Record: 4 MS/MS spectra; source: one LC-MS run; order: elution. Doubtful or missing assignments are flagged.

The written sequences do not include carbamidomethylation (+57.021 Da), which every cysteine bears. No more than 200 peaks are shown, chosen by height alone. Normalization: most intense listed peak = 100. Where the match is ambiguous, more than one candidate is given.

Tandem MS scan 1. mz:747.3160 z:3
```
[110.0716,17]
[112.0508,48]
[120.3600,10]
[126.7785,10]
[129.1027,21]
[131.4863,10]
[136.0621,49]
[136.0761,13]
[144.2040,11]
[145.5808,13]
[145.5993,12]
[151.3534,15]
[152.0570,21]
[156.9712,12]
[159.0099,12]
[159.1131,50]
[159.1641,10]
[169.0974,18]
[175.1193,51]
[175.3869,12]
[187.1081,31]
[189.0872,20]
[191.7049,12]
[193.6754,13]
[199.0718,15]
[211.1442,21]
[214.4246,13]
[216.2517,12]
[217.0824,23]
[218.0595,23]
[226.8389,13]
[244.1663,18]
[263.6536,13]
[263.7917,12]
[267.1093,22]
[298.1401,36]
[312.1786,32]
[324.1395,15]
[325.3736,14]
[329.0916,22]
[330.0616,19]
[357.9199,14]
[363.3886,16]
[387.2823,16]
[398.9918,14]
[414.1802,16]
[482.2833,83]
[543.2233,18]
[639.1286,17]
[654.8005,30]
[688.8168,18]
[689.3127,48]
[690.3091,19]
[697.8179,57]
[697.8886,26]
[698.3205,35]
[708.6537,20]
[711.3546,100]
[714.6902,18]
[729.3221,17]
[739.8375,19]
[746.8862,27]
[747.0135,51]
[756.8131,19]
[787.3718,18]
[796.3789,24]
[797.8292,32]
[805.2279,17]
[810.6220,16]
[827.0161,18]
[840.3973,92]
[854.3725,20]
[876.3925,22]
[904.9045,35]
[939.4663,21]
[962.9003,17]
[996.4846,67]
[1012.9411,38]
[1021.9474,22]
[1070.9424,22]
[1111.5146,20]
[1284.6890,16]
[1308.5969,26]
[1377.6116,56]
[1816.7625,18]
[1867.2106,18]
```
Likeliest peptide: VSEGCLTSS[+79.9663]QDGVENDGLHR (confidence 95%)
Elemental formula: C85H139N28O39PS | Calculated monoisotopic mass: 2238.9213 Da | Taxon: Mus musculus
Peaks accounted for: 110.07: H immonium | 159.11: a2 | 169.10: b2-H2O | 175.12: y1 | 187.11: b2 | 298.14: b3-H2O | 312.18: y2 | 482.28: y4 | 654.80: y12-H3PO4²⁺ | 711.35: y6 | 729.32: b7-H2O | 797.83: y14²⁺ | 840.40: y7 | 854.37: y15²⁺ | 939.47: y8 | 962.90: y17²⁺ | 996.48: y9 | 1021.95: y19-H3PO4²⁺ | 1070.94: y19²⁺ | 1111.51: y10 | 1308.60: y12-H3PO4

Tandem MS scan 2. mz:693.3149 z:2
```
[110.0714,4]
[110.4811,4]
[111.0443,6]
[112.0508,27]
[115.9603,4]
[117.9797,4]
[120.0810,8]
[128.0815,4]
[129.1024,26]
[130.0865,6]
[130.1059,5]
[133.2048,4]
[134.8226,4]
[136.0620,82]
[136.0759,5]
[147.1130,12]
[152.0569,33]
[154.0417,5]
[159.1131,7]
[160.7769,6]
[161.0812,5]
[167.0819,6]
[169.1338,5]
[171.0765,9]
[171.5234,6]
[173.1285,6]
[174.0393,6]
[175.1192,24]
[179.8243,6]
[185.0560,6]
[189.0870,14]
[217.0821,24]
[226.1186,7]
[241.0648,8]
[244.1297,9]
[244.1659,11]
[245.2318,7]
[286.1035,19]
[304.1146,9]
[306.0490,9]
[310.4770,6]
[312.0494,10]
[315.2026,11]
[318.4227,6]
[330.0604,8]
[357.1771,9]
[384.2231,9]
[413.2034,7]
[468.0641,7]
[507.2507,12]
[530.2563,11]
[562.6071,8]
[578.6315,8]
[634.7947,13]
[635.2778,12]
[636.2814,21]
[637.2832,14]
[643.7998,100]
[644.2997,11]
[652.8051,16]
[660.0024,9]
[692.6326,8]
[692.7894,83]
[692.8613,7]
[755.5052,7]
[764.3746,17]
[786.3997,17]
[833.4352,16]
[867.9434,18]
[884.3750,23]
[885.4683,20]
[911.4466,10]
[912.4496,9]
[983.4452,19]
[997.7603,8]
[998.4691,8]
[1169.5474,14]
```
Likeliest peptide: SESVVSSLDS[+79.9663]PAK (confidence 90%)
Elemental formula: C54H93N14O26P | Calculated monoisotopic mass: 1384.6123 Da | Taxon: Mus musculus
Peaks accounted for: 129.10: y1-H2O | 130.09: y1-NH3 | 130.11: y1-H2O iso1 | 147.11: y1 | 189.09: a2 | 217.08: b2 | 286.10: b3-H2O | 304.11: b3 | 315.20: y3 | 384.22: y4-H3PO4 | 786.40: y8-H3PO4 | 884.38: y8 | 885.47: y9-H3PO4 | 983.45: y9 | 1169.55: y11

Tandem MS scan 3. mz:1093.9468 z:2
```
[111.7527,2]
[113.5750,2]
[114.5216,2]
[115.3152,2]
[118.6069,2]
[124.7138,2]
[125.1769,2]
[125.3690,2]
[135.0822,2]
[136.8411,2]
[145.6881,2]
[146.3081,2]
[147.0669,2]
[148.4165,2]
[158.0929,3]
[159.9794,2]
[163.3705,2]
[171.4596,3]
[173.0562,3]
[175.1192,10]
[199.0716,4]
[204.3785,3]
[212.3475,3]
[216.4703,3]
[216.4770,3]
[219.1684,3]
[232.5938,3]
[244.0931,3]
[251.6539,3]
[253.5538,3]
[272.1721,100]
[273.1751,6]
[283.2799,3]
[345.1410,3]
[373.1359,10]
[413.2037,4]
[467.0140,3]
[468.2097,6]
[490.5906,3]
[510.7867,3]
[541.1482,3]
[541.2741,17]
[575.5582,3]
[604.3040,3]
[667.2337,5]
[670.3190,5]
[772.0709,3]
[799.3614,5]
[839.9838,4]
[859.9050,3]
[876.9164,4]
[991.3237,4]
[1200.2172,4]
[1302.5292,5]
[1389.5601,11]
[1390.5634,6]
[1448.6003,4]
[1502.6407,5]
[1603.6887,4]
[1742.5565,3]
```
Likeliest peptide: S[+79.9663]SSEITLSECDVEEPGDPR (confidence 45%); or SSS[+79.9663]EITLSECDVEEPGDPR (confidence 40%); or SS[+79.9663]SEITLSECDVEEPGDPR (confidence 15%)
Taxon: Mus musculus
Peaks accounted for for the leading candidate: 158.09: y1-NH3 | 173.06: int GD | 175.12: y1 | 244.09: b3-H3PO4 | 272.17: y2 | 273.18: y2 iso1 | 373.14: b4-H3PO4 | 541.27: y5 | 667.23: b6-H2O | 670.32: y6 | 799.36: y7 | 1302.53: y11 | 1389.56: y12 | 1390.56: y12 iso1 | 1502.64: y13 | 1603.69: y14

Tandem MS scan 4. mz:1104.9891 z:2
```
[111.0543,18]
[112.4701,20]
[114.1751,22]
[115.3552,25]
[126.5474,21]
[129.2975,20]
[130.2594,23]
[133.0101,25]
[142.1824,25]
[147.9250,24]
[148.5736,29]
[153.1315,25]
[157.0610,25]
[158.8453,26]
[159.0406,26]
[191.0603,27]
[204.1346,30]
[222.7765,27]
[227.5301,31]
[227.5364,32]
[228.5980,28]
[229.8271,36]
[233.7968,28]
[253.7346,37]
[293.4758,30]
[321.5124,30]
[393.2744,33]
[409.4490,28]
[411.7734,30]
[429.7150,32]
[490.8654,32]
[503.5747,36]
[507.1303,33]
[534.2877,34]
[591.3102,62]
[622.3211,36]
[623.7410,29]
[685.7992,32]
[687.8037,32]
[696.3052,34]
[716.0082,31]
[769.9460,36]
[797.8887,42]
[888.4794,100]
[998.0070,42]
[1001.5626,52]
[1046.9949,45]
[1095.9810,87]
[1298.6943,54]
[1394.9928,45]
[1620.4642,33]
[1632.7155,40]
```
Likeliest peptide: EDSSS[+79.9663]VKS[+79.9663]LDLPSIGGSSVGK (confidence 30%); or EDS[+79.9663]SSVKS[+79.9663]LDLPSIGGSSVGK (confidence 30%); or EDSS[+79.9663]SVKS[+79.9663]LDLPSIGGSSVGK (confidence 30%)
Taxon: Mus musculus
Peaks accounted for for the leading candidate: 204.13: y2 | 534.29: y6 | 591.31: y7 | 888.48: y10 | 1001.56: y11 | 1095.98: precursor-H2O²⁺ | 1298.69: y14-H3PO4

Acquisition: The sample is from Mus musculus. Digestion protease: trypsin. Spectra from LTQ Orbitrap Elite.